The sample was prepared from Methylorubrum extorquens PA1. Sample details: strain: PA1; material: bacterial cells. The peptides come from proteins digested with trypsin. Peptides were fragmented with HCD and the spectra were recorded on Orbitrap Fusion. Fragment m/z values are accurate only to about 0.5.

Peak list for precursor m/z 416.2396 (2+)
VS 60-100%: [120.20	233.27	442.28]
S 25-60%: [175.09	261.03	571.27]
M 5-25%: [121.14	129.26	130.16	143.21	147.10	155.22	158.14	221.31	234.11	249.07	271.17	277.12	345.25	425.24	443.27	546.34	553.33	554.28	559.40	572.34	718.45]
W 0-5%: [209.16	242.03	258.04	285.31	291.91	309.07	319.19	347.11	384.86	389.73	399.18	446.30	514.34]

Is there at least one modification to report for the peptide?
None.

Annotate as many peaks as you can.
* 175.09 = y1 +R
* 345.25 = y3 +GI
* 442.28 = y4 +P
* 571.27 = y5 +E
* 718.45 = y6 +F
* 261.03 = b2 +LF
* 158.14 = y1-NH3
* 271.17 = y2-NH3
* 425.24 = y4-NH3
* 553.33 = y5-H2O
* 233.27 = a2
* 120.20 = imm F
* 443.27 = y4 M+1
* 572.34 = y5 M+1

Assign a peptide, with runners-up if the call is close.
LFEPGIR [very high, 99%]

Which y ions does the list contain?
y1, y3, y4, y5 and y6.

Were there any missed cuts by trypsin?
None were missed.

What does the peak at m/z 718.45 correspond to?
The peak at m/z 718.45 comes from y6, that is, the last 6 residues (FEPGIR), charge 1+.